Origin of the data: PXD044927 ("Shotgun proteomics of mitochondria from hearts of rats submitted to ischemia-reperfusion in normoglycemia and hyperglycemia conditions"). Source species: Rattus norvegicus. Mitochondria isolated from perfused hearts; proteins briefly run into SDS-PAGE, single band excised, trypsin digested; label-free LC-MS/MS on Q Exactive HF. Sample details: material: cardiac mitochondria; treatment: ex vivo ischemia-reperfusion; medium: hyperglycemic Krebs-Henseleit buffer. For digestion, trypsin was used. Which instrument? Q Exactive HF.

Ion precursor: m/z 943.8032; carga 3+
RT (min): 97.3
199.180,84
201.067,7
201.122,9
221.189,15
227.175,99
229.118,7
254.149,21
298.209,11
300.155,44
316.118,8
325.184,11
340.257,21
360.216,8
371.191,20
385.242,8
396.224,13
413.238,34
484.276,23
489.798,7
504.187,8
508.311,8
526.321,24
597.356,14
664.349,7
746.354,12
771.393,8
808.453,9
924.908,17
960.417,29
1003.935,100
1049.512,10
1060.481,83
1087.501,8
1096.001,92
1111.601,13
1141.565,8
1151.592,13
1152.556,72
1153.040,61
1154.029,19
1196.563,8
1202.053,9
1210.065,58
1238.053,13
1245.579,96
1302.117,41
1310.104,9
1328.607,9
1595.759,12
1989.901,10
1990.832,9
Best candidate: LLIADLAISAC(nem)EFMFEETRNYVR
Estimated probability: 99%
Chemical formula: C127H197N31O38S2 | Mass error: +0.0 ppm | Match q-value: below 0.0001 | Protein match: Long-chain specific acyl-CoA dehydrogenase, mitochondrial (Acadl, P15650) | Position in protein: 293-315 | Residues the ladder does not order: C11-E12, F13-E17, T18-R23
Interpreted peaks: 199.180: a2, 201.122: int IS, 227.175: b2, 229.118: int DL, 300.155: int IAD, 340.257: b3, 371.191: int ADLA, 385.242: int LAIS, 413.238: int LIAD, 508.311: b5-H2O, 526.321: b5, 746.354: y11^2, 808.453: y6, 924.908: y13^2, 960.417: y14^2, 1003.935: y15^2, 1049.512: y8-NH3, 1060.481: y16^2, 1087.501: y17-NH3^2, 1096.001: y17^2, 1152.556: y18^2, 1196.563: y9-NH3, 1210.065: y19^2, 1245.579: y20^2, 1302.117: y21^2